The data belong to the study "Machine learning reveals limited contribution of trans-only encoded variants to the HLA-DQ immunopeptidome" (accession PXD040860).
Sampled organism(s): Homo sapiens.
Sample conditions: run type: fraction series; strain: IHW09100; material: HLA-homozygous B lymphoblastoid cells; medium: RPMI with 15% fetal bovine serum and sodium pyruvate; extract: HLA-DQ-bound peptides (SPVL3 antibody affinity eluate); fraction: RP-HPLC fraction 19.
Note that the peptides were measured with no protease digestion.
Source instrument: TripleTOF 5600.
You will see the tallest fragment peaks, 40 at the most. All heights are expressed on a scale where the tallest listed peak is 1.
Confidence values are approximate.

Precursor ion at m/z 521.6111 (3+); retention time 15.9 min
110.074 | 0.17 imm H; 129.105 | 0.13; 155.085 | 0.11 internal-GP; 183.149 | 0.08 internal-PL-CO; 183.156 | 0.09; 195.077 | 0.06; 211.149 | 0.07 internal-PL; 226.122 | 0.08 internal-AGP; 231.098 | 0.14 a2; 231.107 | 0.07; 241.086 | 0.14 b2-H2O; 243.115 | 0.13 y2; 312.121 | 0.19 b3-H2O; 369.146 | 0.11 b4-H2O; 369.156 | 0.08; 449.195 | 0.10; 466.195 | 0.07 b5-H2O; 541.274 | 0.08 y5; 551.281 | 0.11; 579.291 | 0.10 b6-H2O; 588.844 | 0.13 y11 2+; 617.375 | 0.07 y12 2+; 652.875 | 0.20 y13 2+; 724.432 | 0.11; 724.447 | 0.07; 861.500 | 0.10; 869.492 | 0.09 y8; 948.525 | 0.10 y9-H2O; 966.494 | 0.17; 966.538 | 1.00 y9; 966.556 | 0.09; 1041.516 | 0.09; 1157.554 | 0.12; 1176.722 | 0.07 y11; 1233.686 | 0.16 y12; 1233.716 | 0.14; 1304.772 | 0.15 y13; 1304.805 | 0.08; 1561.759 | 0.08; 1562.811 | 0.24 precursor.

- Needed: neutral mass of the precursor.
  1561.811 Da [(m/z − 1.00728) × 3].

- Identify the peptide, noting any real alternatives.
  - EEAGPLPTKVNLAHS [99%]

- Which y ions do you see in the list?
  y2, y5, y8, y9, y11, y12 and y13.

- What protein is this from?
  Transmembrane protein 59 (TMEM59, Q9BXS4), residues 307 to 321.

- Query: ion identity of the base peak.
  The peak at m/z 966.538 is y9: the last 9 residues (PTKVNLAHS), charge 1+.